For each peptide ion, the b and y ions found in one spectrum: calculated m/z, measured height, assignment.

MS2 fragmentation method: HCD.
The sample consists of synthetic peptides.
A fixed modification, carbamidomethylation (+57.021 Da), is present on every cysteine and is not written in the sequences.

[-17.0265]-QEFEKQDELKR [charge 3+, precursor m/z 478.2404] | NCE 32
[175.119,52] (y(1))
[208.653,30] (y(3)^2)
[241.082,31] (b(2))
[273.174,8] (y(4)^2)
[303.214,50] (y(2))
[330.687,13] (y(5)^2)
[388.150,14] (b(3))
[394.717,11] (y(6)^2)
[416.298,47] (y(3))
[458.764,100] (y(7)^2)
[523.285,47] (y(8)^2)
[545.341,28] (y(4))
[596.820,52] (y(9)^2)
[660.367,41] (y(5))
[788.426,35] (y(6))
[888.373,23] (b(7))
[916.521,5] (y(7))
[1017.416,8] (b(8))

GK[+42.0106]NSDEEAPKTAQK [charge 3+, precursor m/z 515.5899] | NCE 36
[147.113,22] (y(1))
[228.134,63] (b(2))
[275.171,8] (y(2))
[336.706,19] (y(6)^2)
[342.177,7] (b(3))
[346.208,13] (y(3))
[372.224,9] (y(7)^2)
[436.745,5] (y(8)^2)
[447.256,28] (y(4))
[501.267,10] (y(9)^2)
[558.780,13] (y(10)^2)
[575.351,11] (y(5))
[602.296,28] (y(11)^2)
[659.318,25] (y(12)^2)
[672.404,100] (y(6))
[743.441,41] (y(7))
[872.484,21] (y(8))
[1001.526,13] (y(9))
[1116.553,13] (y(10))
[1203.585,2] (y(11))

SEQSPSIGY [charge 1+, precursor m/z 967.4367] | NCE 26
[217.082,2] (b(2))
[239.103,1] (y(2))
[345.140,7] (b(3))
[352.187,5] (y(3))
[432.173,19] (b(4))
[439.219,2] (y(4))
[529.225,4] (b(5))
[536.271,100] (y(5))
[616.257,9] (b(6))
[623.304,21] (y(6))
[729.341,33] (b(7))
[751.362,6] (y(7))
[786.363,11] (b(8))

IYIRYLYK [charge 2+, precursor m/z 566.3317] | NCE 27
[147.113,70] (y(1))
[277.155,29] (b(2))
[310.176,47] (y(2))
[428.258,8] (y(6)^2)
[509.790,32] (y(7)^2)
[546.340,12] (b(4))
[586.324,6] (y(4))
[709.403,24] (b(5))
[742.425,16] (y(5))
[822.487,81] (b(6))
[855.509,77] (y(6))
[985.551,100] (b(7))
[1018.572,55] (y(7))

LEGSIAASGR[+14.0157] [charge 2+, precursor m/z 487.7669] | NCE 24
[243.134,47] (b(2))
[246.156,2] (y(2))
[300.155,8] (b(3))
[333.188,10] (y(3))
[387.187,10] (b(4))
[404.225,23] (y(4))
[431.225,3] (y(9)^2)
[475.262,63] (y(5))
[500.271,4] (b(5))
[571.309,2] (b(6))
[588.346,22] (y(6))
[675.378,9] (y(7))
[732.400,100] (y(8))
[861.442,14] (y(9))

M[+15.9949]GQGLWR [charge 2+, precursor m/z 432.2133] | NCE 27
[175.119,30] (y(1))
[205.064,16] (b(2))
[330.185,3] (y(5)^2)
[333.123,16] (b(3))
[361.198,39] (y(2))
[390.144,4] (b(4))
[474.282,12] (y(3))
[503.228,2] (b(5))
[531.304,100] (y(4))
[659.362,31] (y(5))
[716.384,48] (y(6))

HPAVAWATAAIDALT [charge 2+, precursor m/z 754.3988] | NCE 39
[120.066,8] (y(1))
[233.150,19] (y(2))
[235.119,75] (b(2))
[306.156,15] (b(3))
[367.193,23] (b(7)^2)
[405.224,25] (b(4))
[417.716,58] (b(8)^2)
[453.235,31] (b(9)^2)
[476.262,52] (b(5))
[488.754,19] (b(10)^2)
[662.341,58] (b(6))
[733.378,75] (b(7))
[834.426,42] (b(8))
[905.463,52] (b(9))
[976.500,100] (b(10))
[1089.584,6] (b(11))
[1204.611,8] (b(12))
[1275.648,6] (b(13))

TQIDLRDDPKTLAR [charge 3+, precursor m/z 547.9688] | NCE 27
[230.114,11] (b(2))
[294.695,2] (y(5)^2)
[343.221,100] (y(6)^2)
[359.240,1] (y(3))
[400.735,1] (y(7)^2)
[460.288,14] (y(4))
[479.235,1] (b(8)^2)
[536.299,2] (y(9)^2)
[588.383,4] (y(5))
[592.841,10] (y(10)^2)
[650.354,7] (y(11)^2)
[685.436,4] (y(6))
[706.896,25] (y(12)^2)
[770.926,2] (y(13)^2)
[842.437,1] (b(7))
[957.464,41] (b(8))

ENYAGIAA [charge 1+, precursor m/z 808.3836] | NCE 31
[161.092,12] (y(2))
[244.093,100] (b(2))
[407.156,60] (b(3))
[478.193,25] (b(4))
[535.215,58] (b(5))
[648.299,21] (b(6))

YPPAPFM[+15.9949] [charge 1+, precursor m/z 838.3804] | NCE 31
[166.053,12] (y(1))
[261.123,22] (b(2))
[313.122,21] (y(2))
[358.176,15] (b(3))
[410.174,100] (y(3))
[429.213,27] (b(4))
[481.212,6] (y(4))
[578.264,21] (y(5))
[675.317,49] (y(6))

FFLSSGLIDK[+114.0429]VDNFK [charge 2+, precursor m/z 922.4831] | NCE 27
[147.113,7] (y(1))
[294.181,11] (y(2))
[295.144,100] (b(2))
[408.224,42] (y(3))
[495.260,12] (b(4))
[523.251,29] (y(4))
[546.788,2] (y(8)^2)
[582.292,3] (b(5))
[622.320,20] (y(5))
[631.841,4] (y(10)^2)
[639.314,8] (b(6))
[675.357,11] (y(11)^2)
[718.873,37] (y(12)^2)
[752.398,18] (b(7))
[775.415,59] (y(13)^2)
[848.949,14] (y(14)^2)
[849.430,9] (b(14)^2)
[864.457,27] (y(6))
[979.484,69] (y(7))
[1092.568,66] (y(8))
[1205.652,21] (y(9))
[1222.647,6] (b(10))
[1262.674,51] (y(10))
[1321.715,9] (b(11))
[1349.706,51] (y(11))
[1436.738,74] (y(12))
[1549.822,24] (y(13))
[1550.785,10] (b(13))
[1697.853,2] (b(14))